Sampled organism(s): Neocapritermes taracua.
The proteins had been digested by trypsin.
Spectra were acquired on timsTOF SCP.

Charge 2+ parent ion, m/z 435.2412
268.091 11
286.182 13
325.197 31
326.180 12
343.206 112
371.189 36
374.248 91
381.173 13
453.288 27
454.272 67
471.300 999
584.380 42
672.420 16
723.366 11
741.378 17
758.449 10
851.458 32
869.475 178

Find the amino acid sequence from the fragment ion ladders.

The precursor's neutral mass is 868.468 Da, given m/z 435.2412 and charge 2+.

y-ion series, C-terminus onward, starting at 19.018 (water plus a proton):
y? 374.248: +355.230 = a gap, left open
y? 471.300: +97.052 = P
y? 584.380: +113.080 = L/I
y? 758.449: +174.069 = tentatively S + S
Step from the last y ion to MH+: 111.03 = a gap, left open

That gives {111.03}{174.069}LP{355.230}; these steps do not settle the rest. Each L may be isoleucine.

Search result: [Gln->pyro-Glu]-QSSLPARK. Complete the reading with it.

111.03: [Gln->pyro-Glu]-Q, 111.032 by calculation
174.069: SS, 174.064 by calculation
355.230: ARK, 355.233 by calculation
Its calculated mass is 868.477 Da, and the precursor gives 868.468.

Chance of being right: 99%
Labelled peaks:
y3	374.248
y4	471.300
y5	584.380
y7	758.449
b7	723.366
y2-NH3	286.182
y4-H2O	453.288
y4-NH3	454.272
b3-H2O	268.091
b4-H2O	381.173
prec	869.475
internal PAR	325.197